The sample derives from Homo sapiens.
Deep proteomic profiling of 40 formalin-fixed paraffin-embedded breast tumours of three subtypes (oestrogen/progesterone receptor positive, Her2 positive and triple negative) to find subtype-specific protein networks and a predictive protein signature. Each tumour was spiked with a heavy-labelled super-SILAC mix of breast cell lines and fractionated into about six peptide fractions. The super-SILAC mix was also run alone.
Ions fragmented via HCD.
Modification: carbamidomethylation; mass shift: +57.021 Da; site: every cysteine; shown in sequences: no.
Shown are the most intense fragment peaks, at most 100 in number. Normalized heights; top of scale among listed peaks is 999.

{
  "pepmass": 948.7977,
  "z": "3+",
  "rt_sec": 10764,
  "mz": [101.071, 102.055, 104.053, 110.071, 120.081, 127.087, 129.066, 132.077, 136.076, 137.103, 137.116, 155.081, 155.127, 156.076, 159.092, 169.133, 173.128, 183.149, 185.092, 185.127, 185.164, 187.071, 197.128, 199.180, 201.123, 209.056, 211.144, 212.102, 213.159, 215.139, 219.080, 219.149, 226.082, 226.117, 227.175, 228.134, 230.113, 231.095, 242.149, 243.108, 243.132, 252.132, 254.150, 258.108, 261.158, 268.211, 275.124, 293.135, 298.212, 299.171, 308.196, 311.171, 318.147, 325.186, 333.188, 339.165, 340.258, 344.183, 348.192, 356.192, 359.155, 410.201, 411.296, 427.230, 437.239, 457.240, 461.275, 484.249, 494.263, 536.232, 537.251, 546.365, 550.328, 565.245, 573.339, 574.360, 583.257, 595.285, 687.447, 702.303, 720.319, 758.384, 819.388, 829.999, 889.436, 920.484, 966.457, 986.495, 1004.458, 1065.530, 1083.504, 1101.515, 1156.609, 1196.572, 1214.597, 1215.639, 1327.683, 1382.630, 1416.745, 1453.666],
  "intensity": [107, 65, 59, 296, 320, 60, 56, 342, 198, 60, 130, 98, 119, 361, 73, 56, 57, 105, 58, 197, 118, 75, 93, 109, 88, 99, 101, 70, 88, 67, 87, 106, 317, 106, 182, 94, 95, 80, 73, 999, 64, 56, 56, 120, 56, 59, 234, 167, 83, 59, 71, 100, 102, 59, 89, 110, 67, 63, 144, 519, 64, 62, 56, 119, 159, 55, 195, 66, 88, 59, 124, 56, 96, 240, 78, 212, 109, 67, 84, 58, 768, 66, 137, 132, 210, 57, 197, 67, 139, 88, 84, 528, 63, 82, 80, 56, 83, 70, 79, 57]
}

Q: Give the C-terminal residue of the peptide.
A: H, that is, histidine.

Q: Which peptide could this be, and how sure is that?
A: NQLAGPPLEITQEAGEMVFVPSGWHH 0.99

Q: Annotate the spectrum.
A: b2 = 243.11, y6 = 720.32, b3 = 356.19, y1 = 156.08, imm F = 120.08, b2-NH3 = 226.08, imm H = 110.07, y2-H2O = 275.12, y8 = 966.46, y2 = 293.14, PPLE internal = 437.24, y7 = 819.39, EAG internal = 258.11, b4 = 427.23, b3-NH3 = 339.17, imm Q = 101.07, AGP internal = 226.12, y9 = 1065.53, y10 = 1196.57, LAG internal = 242.15, imm W = 159.09, PPL internal = 308.20, y12 = 1382.63, b5 = 484.25, imm E = 102.06, TQE internal = 359.16, EIT internal = 344.18, y7^2 = 410.20, y4 = 536.23, imm M = 104.05, y6-H2O = 702.30, y13 = 1453.67, b9 = 920.48, GPP internal = 252.13

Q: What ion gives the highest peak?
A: m/z: 243.108 | Ion: b2 | Description: the first 2 residues (NQ), charge 1+

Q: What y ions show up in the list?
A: y1, y2, y4, y6, y7, y8, y9, y10, y12 and y13.